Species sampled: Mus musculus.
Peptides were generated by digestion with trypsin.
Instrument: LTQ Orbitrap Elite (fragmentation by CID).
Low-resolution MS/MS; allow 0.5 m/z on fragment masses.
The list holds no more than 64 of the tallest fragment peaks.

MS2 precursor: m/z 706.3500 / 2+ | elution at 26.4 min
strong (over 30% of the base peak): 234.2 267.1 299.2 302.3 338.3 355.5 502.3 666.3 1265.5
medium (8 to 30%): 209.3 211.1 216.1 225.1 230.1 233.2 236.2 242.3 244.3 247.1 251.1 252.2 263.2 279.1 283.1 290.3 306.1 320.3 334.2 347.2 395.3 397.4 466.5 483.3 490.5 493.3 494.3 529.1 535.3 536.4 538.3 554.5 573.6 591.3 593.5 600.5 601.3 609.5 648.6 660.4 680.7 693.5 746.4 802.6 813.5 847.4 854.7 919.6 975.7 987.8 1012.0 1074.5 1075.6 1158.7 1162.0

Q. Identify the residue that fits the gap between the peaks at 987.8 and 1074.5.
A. Gap: 86.7 | Match: serine (S) | Residue mass: 87.0

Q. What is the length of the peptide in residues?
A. Length: 12 residues.

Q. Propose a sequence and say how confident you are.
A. SLHSQLSTYTM[Oxidation]K [good, 95%]

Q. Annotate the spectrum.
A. b3-H2O+ = 320.3; b3+ = 338.3; y3+ = 395.3; a4+ = 397.4; y8++ = 494.3; b5-H2O+ = 535.3; b6+ = 666.3; y6+ = 746.4; y8+ = 987.8; y9+ = 1074.5; b11+ = 1265.5